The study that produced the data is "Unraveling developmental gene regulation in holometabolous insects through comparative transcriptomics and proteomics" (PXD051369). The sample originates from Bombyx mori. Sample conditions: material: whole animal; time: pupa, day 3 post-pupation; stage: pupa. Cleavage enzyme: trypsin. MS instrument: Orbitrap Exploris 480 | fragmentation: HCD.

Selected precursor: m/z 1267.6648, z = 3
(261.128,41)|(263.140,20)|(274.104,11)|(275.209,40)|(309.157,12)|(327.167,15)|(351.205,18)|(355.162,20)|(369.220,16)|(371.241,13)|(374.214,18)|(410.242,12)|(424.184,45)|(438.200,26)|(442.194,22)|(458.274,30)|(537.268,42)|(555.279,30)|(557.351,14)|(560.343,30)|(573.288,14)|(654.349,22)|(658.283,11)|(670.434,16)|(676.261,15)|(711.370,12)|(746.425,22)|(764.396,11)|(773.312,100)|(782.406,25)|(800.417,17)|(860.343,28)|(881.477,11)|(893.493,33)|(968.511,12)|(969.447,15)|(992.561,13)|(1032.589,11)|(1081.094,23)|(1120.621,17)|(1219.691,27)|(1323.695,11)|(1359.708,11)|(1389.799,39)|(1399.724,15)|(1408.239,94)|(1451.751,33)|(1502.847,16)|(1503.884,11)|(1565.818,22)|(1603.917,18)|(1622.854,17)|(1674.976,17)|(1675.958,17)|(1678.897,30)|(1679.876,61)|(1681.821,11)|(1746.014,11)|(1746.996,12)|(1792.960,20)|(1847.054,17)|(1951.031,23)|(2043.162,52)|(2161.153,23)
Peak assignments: 274.104 b(3), 275.209 y(2), 309.157 int(PPGG), 355.162 b(4)-18, 424.184 int(PPGGD), 442.194 b(5)-18, 555.279 b(6)-18, 560.343 y(5), 573.288 b(6), 654.349 b(7)-18, 711.370 b(8)-18, 746.425 y(6), 782.406 b(9)-18, 800.417 b(9), 881.477 b(10)-18, 893.493 y(7), 968.511 b(11)-18, 992.561 y(8), 1120.621 y(9), 1219.691 y(10), 1359.708 y(26)(2+), 1389.799 y(12), 1399.724 y(27)-17(2+), 1408.239 y(27)(2+), 1451.751 y(28)(2+), 1603.917 y(14), 1674.976 y(15), 1746.014 y(16), 1847.054 y(17), 2043.162 y(19)
Suggested sequence: EGSVSIVGAVSPPGGDFSDPVTAATLGIVQVFWGLDKK
Probability correct: 0.99
Chemical formula: C173H270N42O54
Monoisotopic mass: 3799.9673 Da
Explained intensity: 49%
Bonds covered: 19 of 37
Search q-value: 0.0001